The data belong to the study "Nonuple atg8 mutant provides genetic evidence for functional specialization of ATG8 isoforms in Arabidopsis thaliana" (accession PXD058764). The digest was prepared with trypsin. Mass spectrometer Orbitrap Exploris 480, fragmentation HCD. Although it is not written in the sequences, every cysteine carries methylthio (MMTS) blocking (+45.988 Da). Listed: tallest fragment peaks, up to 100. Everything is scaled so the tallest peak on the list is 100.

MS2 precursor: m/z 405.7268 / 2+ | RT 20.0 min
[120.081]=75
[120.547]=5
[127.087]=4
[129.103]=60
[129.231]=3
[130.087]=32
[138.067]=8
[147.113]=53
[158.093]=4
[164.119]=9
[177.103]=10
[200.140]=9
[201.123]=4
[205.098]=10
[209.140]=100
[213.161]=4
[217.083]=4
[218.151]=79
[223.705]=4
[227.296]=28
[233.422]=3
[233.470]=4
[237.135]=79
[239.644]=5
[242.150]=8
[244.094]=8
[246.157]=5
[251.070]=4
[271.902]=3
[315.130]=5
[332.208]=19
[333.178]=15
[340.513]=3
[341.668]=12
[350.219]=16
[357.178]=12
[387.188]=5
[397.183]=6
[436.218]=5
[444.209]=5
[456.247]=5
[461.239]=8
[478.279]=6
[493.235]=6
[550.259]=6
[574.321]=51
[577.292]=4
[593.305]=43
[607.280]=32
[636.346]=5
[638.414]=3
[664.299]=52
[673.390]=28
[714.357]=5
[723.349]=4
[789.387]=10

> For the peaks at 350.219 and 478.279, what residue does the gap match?
The gap amounts to 128.060; the matching residue is glutamine (Q) at residue mass 128.059.

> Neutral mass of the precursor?
M = (m/z − 1.00728) × 2 = 809.439 Da.

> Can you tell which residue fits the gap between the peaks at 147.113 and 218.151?
The step is 71.038; alanine (A) has residue mass 71.037 and matches it.

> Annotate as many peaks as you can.
129.103: y1-H2O
130.087: y1-NH3
147.113: y1
200.140: y2-H2O
201.123: y2-NH3
209.140: a2
213.161: internal VL
218.151: y2
237.135: b2
239.644: b4++
242.150: internal LQ
244.094: internal QD
315.130: internal QDA
332.208: b3-H2O
333.178: y3
350.219: b3
357.178: internal LQD
444.209: y4-NH3
456.247: internal VLQD
461.239: y4
478.279: b4
574.321: y5
593.305: b5
673.390: y6

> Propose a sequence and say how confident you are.
HVLQDAK - 0.99

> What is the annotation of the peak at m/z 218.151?
The peak at m/z 218.151 is y2: the last 2 residues (AK), charge 1+.

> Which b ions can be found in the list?
b2, b3, b4 and b5.